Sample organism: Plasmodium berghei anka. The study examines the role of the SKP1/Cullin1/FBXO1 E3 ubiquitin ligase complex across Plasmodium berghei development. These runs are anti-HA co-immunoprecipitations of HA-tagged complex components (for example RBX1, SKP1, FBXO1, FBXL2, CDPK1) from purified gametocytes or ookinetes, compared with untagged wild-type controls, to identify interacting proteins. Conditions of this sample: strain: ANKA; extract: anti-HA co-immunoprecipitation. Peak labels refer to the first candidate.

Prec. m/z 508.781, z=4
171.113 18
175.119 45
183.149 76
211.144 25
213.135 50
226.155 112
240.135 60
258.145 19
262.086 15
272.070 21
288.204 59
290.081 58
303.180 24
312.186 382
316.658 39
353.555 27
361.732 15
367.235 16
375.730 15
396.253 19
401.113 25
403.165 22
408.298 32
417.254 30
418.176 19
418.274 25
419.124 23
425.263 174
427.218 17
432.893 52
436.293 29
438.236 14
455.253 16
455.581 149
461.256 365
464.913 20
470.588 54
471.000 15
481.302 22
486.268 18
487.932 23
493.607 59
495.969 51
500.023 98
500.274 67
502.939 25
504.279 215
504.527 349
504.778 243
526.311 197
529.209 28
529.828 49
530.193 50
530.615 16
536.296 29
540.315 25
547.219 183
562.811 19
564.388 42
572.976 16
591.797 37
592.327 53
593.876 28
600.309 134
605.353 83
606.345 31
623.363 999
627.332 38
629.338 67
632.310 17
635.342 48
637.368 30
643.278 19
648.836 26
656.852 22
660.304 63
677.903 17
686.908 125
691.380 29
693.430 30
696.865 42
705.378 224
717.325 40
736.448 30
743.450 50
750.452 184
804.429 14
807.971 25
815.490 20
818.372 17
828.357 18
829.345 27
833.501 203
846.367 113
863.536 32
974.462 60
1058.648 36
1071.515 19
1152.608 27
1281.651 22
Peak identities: 623.363 [y5] | 312.186 [y5++] | 504.527 [precursor-NH3++++] | 504.778 [precursor-NH3++++ iso1] | 705.378 [b12++] | 504.279 [precursor-H2O++++] | 833.501 [y7] | 526.311 [y4] | 547.219 [b4] | 425.263 [y3] | 600.309 [b10++] | 686.908 [y12++] | 846.367 [b7] | 226.155 [int. KP] | 605.353 [y5-H2O] | 183.149 [int. PI-CO] | 660.304 [b5] | 240.135 [b2-H2O] | 974.462 [b8] | 288.204 [y2] | 290.081 [int. EC(+57.02)] | 470.588 [b12+++] | 592.327 [y15+++] | 432.893 [b11+++] | 495.969 [y13+++] | 743.450 [y13++] | 530.193 [b4-NH3] | 213.135 [y3++] | 529.828 [y9++] | 635.342 [y16+++] | 175.119 [y1] | 696.865 [b12-NH3++] | 717.325 [b6] | 591.797 [b10-NH3++] | 1058.648 [y9] | 417.254 [y7++] | 736.448 [y6] | 436.293 [int. PKPI] | 593.876 [y10++] | 529.209 [b4-H2O] | 829.345 [b7-NH3] | 353.555 [y9+++] | 648.836 [b11++] | 502.939 [b13+++] | 807.971 [y14++] | 401.113 [int. EC(+57.02)E-H2O] | 211.144 [int. PI] | 303.180 [y5-H2O++] | 419.124 [int. EC(+57.02)E] | 403.165 [int. C(+57.02)EI] | 481.302 [y8++] | 272.070 [int. EC(+57.02)-H2O] | 815.490 [y7-H2O] | 418.176 [b3] | 258.145 [b2] | 643.278 [b5-NH3] | 396.253 [y10+++] | 1071.515 [b9] | 171.113 [int. IG] | 828.357 [b7-H2O] | 632.310 [a5] | 818.372 [a7] | 677.903 [y12-H2O++] | 262.086 [int. EC(+57.02)-CO] | 804.429 [b14++]
Peptide: KEC(+57.02)EIGEKPKPIPTHLR
Chance of being right: 99%
Elemental formula: C89H150N26O26S; Calculated monoisotopic mass: 2031.0935 Da; Matched intensity: 77%; Cleavages seen: 16 of 16; Neutral mass: 2031.095 Da; Order not fixed by the main ion series: none